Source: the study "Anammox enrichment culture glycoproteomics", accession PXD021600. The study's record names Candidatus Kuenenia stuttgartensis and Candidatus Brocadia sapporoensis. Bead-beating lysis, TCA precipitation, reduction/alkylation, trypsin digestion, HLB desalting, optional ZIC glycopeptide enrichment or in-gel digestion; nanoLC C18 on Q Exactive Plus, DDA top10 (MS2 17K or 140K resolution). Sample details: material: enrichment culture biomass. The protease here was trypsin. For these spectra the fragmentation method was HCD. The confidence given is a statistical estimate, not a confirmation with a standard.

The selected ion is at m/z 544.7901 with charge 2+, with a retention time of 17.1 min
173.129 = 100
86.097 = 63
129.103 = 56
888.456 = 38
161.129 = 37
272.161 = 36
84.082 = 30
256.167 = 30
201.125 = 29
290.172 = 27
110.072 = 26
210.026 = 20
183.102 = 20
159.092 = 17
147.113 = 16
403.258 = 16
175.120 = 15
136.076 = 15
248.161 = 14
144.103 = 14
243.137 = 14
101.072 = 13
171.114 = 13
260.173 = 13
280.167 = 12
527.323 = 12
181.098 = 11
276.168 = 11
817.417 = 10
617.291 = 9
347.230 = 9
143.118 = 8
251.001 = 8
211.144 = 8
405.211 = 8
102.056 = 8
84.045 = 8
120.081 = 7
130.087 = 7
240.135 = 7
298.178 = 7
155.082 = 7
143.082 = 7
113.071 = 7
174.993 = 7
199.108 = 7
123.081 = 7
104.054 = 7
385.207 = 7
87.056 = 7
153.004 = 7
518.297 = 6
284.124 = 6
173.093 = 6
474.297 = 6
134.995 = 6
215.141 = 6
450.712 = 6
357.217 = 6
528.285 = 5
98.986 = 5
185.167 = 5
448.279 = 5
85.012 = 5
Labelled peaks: 84.05 [immonium E-H2O] | 86.10 [immonium L/I] | 87.06 [immonium N] | 101.07 [immonium Q] | 102.06 [immonium E] | 173.13 [a2+] | 175.12 [y1+] | 201.13 [b2+] | 272.16 [b3+] | 276.17 [y2+] | 405.21 [y3+] | 518.30 [y4+] | 817.42 [y7+] | 888.46 [y8+]
Putative IDs:
1. TVAGNQIETR (prob. 99%)
Chemical formula: C44H77N15O17
Bond coverage: 6 of 9
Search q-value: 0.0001
From protein: Large ribosomal subunit protein bL28 (rpmB, Q1Q1K6)
Protein's organism: Kuenenia stuttgartiensis